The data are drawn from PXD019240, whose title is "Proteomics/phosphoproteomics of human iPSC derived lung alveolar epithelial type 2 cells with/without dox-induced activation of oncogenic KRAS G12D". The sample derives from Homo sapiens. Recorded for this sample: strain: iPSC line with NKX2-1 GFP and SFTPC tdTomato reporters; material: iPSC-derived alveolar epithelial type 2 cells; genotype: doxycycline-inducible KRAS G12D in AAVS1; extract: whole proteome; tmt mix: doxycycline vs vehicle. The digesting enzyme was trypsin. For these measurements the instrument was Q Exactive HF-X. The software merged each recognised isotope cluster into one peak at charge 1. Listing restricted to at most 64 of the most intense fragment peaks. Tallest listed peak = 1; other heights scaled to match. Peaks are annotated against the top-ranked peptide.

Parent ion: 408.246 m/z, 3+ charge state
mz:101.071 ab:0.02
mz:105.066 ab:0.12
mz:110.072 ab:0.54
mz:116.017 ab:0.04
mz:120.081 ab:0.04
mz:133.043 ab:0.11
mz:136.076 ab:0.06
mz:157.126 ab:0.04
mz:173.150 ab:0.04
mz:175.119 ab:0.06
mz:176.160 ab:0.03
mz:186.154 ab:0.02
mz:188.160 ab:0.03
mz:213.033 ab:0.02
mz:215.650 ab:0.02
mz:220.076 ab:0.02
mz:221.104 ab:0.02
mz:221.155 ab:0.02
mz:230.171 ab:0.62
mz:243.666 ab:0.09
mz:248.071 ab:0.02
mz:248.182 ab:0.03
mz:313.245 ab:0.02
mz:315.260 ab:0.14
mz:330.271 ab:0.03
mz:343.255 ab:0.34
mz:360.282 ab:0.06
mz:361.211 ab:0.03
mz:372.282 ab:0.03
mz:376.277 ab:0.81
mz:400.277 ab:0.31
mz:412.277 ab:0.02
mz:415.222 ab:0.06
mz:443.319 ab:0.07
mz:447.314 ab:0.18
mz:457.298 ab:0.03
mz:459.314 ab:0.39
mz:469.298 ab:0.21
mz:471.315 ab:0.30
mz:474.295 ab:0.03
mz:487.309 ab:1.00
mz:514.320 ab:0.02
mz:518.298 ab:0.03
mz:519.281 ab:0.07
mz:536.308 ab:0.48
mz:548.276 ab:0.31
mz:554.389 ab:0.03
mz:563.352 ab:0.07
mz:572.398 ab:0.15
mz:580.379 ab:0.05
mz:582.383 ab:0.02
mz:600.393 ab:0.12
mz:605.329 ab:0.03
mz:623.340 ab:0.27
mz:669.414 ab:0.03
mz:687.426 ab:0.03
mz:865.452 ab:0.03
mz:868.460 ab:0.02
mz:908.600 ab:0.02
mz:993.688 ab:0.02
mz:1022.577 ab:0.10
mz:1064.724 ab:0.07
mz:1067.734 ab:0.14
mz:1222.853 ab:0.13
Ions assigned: 376.277 y1; 536.308 y2; 623.340 y3; 343.255 b1; 400.277 b2; 487.309 b3; 600.393 b4; 687.426 b5; 518.298 y2-H2O; 519.281 y2-NH3; 605.329 y3-H2O; 469.298 b3-H2O; 582.383 b4-H2O; 669.414 b5-H2O; 315.260 a1; 372.282 a2; 459.314 a3; 572.398 a4; 220.076 int(SC(+57.02)-CO); 248.071 int(SC(+57.02)); 133.043 imm(C(cam)); 230.171 cleaved tag
Best match: (+229.16)-LGSISC(+57.02)K(+229.16), 99%
Calculated monoisotopic mass: 1221.7157 Da
Matched intensity: 63%
Bond coverage: 6 of 6
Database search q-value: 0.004
Organism: Homo sapiens